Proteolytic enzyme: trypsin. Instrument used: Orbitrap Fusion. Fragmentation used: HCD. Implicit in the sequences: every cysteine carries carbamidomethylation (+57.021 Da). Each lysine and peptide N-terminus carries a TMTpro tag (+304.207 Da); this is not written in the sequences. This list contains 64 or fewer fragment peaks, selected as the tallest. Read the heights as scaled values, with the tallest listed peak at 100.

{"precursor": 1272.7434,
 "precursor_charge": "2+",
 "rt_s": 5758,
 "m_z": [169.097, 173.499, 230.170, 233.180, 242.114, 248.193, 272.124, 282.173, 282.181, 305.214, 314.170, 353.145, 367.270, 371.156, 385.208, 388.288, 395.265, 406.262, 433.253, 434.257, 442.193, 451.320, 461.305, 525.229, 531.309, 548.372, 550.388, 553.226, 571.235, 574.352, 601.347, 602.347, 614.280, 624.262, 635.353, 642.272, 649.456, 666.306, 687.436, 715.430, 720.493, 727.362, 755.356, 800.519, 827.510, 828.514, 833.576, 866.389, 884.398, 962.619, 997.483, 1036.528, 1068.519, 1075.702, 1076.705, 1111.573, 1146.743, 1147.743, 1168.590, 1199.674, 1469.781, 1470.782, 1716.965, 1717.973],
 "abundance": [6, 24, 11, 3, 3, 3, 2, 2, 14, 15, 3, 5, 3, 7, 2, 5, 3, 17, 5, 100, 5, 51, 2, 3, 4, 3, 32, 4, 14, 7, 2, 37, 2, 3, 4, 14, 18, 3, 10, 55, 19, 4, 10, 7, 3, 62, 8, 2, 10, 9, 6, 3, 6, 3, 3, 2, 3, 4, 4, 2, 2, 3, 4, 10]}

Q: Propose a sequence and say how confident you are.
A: EPALLPGSEAEAIELAVVK
Match confidence: very strong, 99%

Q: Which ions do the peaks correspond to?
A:
| m/z | ion |
|---|---|
| 434.257 | b1 |
| 828.514 | b5 |
| 715.430 | b4 |
| 451.320 | y1 |
| 602.347 | b3 |
| 550.388 | y2 |
| 720.493 | y4 |
| 649.456 | y3 |
| 406.262 | a1 |
| 305.214 | tag ion |
| 571.235 | PGSEAE internal |
| 282.181 | PAL internal |
| 687.436 | a4 |
| 962.619 | y6 |
| 833.576 | y5 |
| 371.156 | PGSE internal |
| 574.352 | a3 |
| 800.519 | a5 |
| 169.097 | PA internal |
| 442.193 | PGSEA internal |
| 531.309 | b2 |
| 1716.965 | y14 |
| 1076.705 | y7 iso1 |
| 1075.702 | y7 |
| 395.265 | PALL internal |
| 1470.782 | b12 iso1 |
| 314.170 | EAI internal |
| 1146.743 | y8 |
| 242.114 | PGS internal |
| 385.208 | AEAI internal |
| 272.124 | AEA internal |
| 1469.781 | b12 |

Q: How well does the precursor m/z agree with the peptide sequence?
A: Against the calculated m/z of 1272.7427, the error is +0.6 ppm.

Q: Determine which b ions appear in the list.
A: b1, b2, b3, b4, b5 and b12.